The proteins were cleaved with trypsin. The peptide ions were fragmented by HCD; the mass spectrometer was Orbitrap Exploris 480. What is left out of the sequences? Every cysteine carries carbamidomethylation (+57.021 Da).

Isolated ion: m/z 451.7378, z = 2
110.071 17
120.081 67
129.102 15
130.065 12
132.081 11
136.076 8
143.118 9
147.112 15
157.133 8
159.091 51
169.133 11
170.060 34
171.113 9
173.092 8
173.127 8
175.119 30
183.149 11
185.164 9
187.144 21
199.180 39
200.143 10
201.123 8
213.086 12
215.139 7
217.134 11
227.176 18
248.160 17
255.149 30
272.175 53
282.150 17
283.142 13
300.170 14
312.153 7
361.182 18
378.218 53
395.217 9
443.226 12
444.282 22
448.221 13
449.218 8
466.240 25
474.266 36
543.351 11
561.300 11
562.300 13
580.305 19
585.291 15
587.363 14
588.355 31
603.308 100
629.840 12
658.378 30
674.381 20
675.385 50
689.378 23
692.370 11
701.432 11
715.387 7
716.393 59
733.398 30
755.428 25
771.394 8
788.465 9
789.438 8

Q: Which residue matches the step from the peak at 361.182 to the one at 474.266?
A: Gap: 113.084 | Match: leucine or isoleucine (L/I) | Residue mass: 113.084

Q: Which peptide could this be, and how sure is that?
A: WLELGER
How sure: very strong

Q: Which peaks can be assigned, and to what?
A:
ion	m/z
imm(W)	159.091
y1	175.119
a2	272.175
b2	300.170
y3	361.182
precursor-NH3^2	443.226
y4	474.266
y5	603.308
y6	716.393

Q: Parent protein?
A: Replication protein B (repBp12, Q1M5A1, Rhizobium johnstonii), residues 230 to 236; the same sequence is also encoded elsewhere (other genes: 9).

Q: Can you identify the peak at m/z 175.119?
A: The ion y1 gives the peak at m/z 175.119; it corresponds to the last residue (R), charge 1+.